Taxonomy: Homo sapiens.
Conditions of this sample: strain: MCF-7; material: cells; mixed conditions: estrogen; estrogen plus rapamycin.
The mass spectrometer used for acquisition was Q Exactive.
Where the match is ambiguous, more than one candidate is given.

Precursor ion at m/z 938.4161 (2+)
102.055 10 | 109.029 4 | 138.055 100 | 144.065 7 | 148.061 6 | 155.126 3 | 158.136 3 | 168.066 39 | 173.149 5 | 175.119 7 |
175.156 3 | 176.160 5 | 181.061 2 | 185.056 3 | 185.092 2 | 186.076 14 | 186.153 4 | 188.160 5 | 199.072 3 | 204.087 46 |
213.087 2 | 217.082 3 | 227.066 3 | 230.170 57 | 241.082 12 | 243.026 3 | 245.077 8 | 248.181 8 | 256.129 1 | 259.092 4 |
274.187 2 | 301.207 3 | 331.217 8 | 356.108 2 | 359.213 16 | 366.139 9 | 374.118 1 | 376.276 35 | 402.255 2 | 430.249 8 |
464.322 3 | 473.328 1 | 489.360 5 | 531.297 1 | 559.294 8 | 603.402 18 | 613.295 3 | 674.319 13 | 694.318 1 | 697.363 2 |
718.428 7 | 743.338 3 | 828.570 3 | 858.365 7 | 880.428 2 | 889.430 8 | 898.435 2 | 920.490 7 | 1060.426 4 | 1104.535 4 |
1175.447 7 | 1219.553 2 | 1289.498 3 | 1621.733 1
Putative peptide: (tmt)-EAEDS(ph)DSDDNIK(tmt)
Posterior probability: 0.98
Other contenders: none
Modified residues: a TMT 6/10/11-plex tag on the N-terminus, phosphorylation on S5 and a TMT 6/10/11-plex tag on K12
Calculated monoisotopic mass: 1874.8188 Da
Precursor mass error: -0.6 ppm
Backbone bonds with an ion: 9 of 11
Protein match: Protein IWS1 homolog (IWS1, Q96ST2)
Taxon: Homo sapiens
Measured neutral mass: 1874.818 Da
Residues whose order the peaks leave open: S5-D6, S7-D8
Peaks accounted for: [(102.055, "immonium E"), (230.170, "tag ion"), (331.217, "a1"), (359.213, "b1"), (376.276, "y1"), (402.255, "a2"), (430.249, "b2"), (489.360, "y2"), (531.297, "a3"), (559.294, "b3"), (603.402, "y3"), (674.319, "b4"), (718.428, "y4"), (743.338, "b5-H3PO4"), (858.365, "b6-H3PO4"), (889.430, "precursor-H3PO4 2+"), (920.490, "y6"), (1060.426, "b8-H3PO4"), (1104.535, "y8-H3PO4"), (1175.447, "b9-H3PO4"), (1219.553, "y9-H3PO4"), (1289.498, "b10-H3PO4")]